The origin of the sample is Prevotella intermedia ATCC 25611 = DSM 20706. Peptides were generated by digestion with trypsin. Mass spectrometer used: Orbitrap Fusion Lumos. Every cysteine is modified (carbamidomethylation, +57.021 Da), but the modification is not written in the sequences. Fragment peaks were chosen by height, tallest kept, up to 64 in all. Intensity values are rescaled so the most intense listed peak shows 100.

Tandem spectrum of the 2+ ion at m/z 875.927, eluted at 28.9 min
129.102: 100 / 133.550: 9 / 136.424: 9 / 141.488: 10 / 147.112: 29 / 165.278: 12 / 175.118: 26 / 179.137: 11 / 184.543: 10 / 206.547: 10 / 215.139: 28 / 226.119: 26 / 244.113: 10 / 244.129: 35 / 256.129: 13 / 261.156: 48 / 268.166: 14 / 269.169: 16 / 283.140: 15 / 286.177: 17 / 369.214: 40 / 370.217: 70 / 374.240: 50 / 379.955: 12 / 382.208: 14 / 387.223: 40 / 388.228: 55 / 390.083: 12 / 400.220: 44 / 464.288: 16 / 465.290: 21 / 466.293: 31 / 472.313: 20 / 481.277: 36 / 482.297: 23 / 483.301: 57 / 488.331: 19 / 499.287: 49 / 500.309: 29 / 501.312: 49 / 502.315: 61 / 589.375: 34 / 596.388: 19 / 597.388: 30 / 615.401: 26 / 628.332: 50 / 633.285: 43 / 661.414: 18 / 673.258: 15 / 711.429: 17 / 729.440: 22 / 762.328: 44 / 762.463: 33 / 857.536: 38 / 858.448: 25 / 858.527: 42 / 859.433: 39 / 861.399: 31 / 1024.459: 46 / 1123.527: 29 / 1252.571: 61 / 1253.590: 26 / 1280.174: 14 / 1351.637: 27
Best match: VGDKVEVYVENQEDK (very strong)
PTMs: none
Chemical formula: C75H119N19O29
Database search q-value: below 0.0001
Measured neutral mass: 1749.839 Da
Stretches of unproven order: V1-K4, N11-D14
Fragment matches:
129.102: 100 (a2) / 133.550: 9 (?) / 136.424: 9 (?) / 141.488: 10 (?) / 147.112: 29 (y1) / 165.278: 12 (?) / 175.118: 26 (?) / 179.137: 11 (?) / 184.543: 10 (?) / 206.547: 10 (?) / 215.139: 28 (?) / 226.119: 26 (?) / 244.113: 10 (?) / 244.129: 35 (a3) / 256.129: 13 (?) / 261.156: 48 (?) / 268.166: 14 (?) / 269.169: 16 (?) / 283.140: 15 (?) / 286.177: 17 (?) / 369.214: 40 (?) / 370.217: 70 (?) / 374.240: 50 (?) / 379.955: 12 (?) / 382.208: 14 (b4-H2O) / 387.223: 40 (?) / 388.228: 55 (?) / 390.083: 12 (?) / 400.220: 44 (b4) / 464.288: 16 (?) / 465.290: 21 (?) / 466.293: 31 (?) / 472.313: 20 (?) / 481.277: 36 (b5-H2O) / 482.297: 23 (?) / 483.301: 57 (?) / 488.331: 19 (?) / 499.287: 49 (b5) / 500.309: 29 (?) / 501.312: 49 (?) / 502.315: 61 (?) / 589.375: 34 (?) / 596.388: 19 (?) / 597.388: 30 (?) / 615.401: 26 (?) / 628.332: 50 (b6) / 633.285: 43 (y5) / 661.414: 18 (?) / 673.258: 15 (?) / 711.429: 17 (?) / 729.440: 22 (?) / 762.328: 44 (y6) / 762.463: 33 (?) / 857.536: 38 (?) / 858.448: 25 (?) / 858.527: 42 (?) / 859.433: 39 (?) / 861.399: 31 (y7) / 1024.459: 46 (y8) / 1123.527: 29 (y9) / 1252.571: 61 (y10) / 1253.590: 26 (?) / 1280.174: 14 (?) / 1351.637: 27 (y11)